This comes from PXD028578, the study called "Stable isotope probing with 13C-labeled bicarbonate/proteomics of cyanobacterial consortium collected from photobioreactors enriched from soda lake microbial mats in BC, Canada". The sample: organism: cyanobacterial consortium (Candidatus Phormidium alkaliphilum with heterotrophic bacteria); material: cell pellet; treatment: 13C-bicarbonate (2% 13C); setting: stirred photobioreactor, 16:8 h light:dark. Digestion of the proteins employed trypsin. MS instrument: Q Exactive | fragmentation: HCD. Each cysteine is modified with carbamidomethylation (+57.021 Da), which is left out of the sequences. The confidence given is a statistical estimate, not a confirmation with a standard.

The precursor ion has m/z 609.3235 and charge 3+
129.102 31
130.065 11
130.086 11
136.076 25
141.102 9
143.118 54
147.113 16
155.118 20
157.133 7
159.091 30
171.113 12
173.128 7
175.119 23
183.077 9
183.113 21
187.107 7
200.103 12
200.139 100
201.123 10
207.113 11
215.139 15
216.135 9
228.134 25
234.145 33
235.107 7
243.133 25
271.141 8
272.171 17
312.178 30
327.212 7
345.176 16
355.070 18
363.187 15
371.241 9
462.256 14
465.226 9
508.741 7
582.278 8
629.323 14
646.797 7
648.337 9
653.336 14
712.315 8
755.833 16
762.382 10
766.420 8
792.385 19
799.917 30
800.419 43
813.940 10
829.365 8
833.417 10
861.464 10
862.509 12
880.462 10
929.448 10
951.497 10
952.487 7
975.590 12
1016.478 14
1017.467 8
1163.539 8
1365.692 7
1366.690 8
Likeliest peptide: unassigned
Neutral mass: 1824.949 Da